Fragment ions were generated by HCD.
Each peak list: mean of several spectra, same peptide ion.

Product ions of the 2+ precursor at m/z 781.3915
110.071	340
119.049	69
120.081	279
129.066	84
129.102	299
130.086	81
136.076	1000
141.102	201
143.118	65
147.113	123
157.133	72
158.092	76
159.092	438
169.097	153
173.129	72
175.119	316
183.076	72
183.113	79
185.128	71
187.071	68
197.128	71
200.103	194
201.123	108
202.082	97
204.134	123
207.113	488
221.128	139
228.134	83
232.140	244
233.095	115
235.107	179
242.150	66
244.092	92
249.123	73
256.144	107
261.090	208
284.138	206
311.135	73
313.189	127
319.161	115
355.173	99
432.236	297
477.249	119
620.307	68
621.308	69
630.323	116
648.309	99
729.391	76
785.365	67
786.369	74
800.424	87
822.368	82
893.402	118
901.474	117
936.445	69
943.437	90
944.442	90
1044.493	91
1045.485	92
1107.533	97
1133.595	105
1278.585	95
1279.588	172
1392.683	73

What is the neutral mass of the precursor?
Mass (neutral) 1560.768 Da, computed as (m/z − 1.00728) × 2.

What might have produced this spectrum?
GLLSFTSAHTDAWR
Confidence: 0.99

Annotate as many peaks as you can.
110.071 -> immonium H | 120.081 -> immonium F | 143.118 -> a2 | 158.092 -> y1-NH3 | 159.092 -> immonium W | 175.119 -> y1 | 432.236 -> y3 | 648.309 -> y5 | 785.365 -> y6 | 943.437 -> y8 | 944.442 -> y8 isotope | 1044.493 -> y9 | 1045.485 -> y9 isotope | 1278.585 -> y11